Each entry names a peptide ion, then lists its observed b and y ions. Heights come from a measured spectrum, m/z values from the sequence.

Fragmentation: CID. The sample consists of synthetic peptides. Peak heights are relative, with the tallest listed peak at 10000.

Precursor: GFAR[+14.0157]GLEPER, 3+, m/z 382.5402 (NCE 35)
{175.119, 400} [y1];
{201.111, 2800} [y3^2];
{205.097, 1000} [b2];
{265.632, 100} [y4^2];
{276.134, 300} [b3];
{304.162, 400} [y2];
{308.682, 1100} [b6^2];
{322.174, 100} [y5^2];
{350.685, 900} [y6^2];
{373.203, 5498} [b7^2];
{401.214, 7002} [y3];
{421.730, 100} [b8^2];
{435.743, 400} [y7^2];
{446.251, 400} [b4];
{471.262, 10000} [y8^2];
{503.272, 100} [b5];
{530.257, 1300} [y4];
{616.357, 400} [b6];
{745.399, 900} [b7]

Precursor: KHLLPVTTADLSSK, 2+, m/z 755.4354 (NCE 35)
{266.161, 400} [b2];
{321.177, 100} [y3];
{361.190, 400} [y7^2];
{379.245, 700} [b3];
{434.261, 700} [y4];
{492.329, 1899} [b4];
{549.288, 100} [y5];
{620.325, 100} [y6];
{682.383, 600} [b13^2];
{688.450, 200} [b6];
{691.388, 10000} [y13^2];
{721.373, 200} [y7];
{822.420, 300} [y8];
{921.489, 100} [y9];
{1018.542, 7700} [y10];
{1076.610, 800} [b10];
{1131.626, 2700} [y11];
{1189.694, 300} [b11];
{1244.710, 2100} [y12];
{1276.726, 200} [b12];
{1381.769, 200} [y13]

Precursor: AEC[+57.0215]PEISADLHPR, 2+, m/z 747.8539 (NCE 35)
{272.172, 2300} [y2];
{361.118, 1600} [b3];
{409.231, 1801} [y3];
{519.272, 300} [y9^2];
{522.315, 3101} [y4];
{567.799, 3000} [y10^2];
{587.213, 700} [b5];
{637.342, 1200} [y5];
{647.814, 10000} [y11^2];
{700.297, 2400} [b6];
{708.379, 2700} [y6];
{712.335, 400} [y12^2];
{787.329, 700} [b7];
{795.411, 6299} [y7];
{858.366, 400} [b8];
{908.495, 1801} [y8];
{973.393, 1200} [b9];
{1037.537, 500} [y9];
{1086.477, 800} [b10];
{1134.590, 7500} [y10];
{1223.536, 3101} [b11];
{1294.621, 300} [y11];
{1320.589, 200} [b12]

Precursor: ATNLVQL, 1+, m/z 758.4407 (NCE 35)
{260.160, 200} [y2];
{287.135, 400} [b3];
{359.229, 400} [y3];
{400.219, 2400} [b4];
{472.313, 200} [y4];
{499.287, 10000} [b5];
{586.356, 300} [y5];
{627.346, 4600} [b6]